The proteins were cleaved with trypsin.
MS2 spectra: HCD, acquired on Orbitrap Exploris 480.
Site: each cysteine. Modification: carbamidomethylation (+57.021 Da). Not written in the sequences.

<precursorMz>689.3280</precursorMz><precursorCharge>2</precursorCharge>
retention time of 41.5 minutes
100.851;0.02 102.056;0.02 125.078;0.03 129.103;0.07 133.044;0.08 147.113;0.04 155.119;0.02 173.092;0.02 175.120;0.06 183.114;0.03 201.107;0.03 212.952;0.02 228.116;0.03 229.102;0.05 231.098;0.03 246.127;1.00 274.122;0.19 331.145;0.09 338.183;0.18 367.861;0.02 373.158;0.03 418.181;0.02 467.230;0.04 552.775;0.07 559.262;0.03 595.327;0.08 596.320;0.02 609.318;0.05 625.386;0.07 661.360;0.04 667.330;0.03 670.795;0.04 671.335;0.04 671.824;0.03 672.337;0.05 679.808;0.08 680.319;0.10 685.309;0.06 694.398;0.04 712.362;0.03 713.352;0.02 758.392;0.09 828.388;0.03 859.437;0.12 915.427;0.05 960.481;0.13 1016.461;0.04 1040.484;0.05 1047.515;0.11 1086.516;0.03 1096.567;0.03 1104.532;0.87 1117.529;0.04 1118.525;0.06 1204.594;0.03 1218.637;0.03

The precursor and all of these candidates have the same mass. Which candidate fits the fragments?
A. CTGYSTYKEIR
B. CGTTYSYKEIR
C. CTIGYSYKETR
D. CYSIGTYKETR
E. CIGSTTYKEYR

(E)
Matched fragment ions of the b and y series: 2 for A, 2 for B, 2 for C, 2 for D and 15 for E.

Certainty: very strong
Fragment ions:
102.056,immonium E
133.044,a1
175.120,y1
246.127,a2
274.122,b2
331.145,b3
338.183,y2
418.181,b4
467.230,y3
552.775,y9^2+
595.327,y4
609.318,y10^2+
680.319,prec-18^2+
758.392,y5
859.437,y6
960.481,y7
1040.484,b9
1047.515,y8
1086.516,y9-18
1104.532,y9